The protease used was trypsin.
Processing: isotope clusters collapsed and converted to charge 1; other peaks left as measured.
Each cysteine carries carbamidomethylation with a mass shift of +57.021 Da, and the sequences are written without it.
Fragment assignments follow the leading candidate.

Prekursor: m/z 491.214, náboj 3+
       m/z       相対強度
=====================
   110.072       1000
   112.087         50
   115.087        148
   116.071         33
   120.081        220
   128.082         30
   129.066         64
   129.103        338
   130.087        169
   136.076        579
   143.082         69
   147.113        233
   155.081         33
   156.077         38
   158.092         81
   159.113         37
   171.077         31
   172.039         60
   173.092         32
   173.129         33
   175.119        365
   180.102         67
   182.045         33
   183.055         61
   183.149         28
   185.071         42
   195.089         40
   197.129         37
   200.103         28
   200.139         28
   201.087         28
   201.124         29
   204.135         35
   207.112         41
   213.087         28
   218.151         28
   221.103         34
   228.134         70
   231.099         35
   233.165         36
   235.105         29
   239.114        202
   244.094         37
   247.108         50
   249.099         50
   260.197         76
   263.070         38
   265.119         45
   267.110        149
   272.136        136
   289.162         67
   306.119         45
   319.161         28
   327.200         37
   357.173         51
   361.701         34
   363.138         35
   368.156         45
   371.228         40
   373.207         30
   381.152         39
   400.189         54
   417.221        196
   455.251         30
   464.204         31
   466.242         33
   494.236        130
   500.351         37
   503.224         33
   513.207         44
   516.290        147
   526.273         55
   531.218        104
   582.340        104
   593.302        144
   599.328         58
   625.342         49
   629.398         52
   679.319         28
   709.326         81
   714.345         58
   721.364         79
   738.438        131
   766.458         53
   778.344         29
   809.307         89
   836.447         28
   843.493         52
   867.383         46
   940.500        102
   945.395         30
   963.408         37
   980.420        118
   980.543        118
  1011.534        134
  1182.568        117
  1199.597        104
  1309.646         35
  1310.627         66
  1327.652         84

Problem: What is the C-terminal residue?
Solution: Arginine, i.e. R.

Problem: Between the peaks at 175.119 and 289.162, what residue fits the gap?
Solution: Between the peaks lies a gap of 114.043, matching asparagine (N), for which the residue mass is 114.043.

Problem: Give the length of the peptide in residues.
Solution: It contains 11 residues.

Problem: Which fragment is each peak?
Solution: y1 +R 175.119, y2 +N 289.162, y3 +Q 417.221, y4 +V 516.290, b2 +HT 239.114, b3 +E 368.156, b4 +Y 531.218, b6 +YD 809.307, y1-NH3 158.092, y2-NH3 272.136, y5-CH4SO 599.328, b2-H2O 221.103, b4-H2O 513.207, a4 503.224, imm H 110.072, imm R-NH3 112.087, imm Y 136.076

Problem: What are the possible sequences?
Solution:
* HTEYYDM[+15.9949]VQNR: confident

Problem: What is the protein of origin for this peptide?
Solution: 5'-nucleotidase (LOC118281680, A0A9R0DKA3, Spodoptera frugiperda), residues 224 to 234 (not unique: other genes encoding it, 1).

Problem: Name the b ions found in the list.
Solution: b2, b3, b4 and b6.

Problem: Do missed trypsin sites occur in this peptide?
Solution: Zero.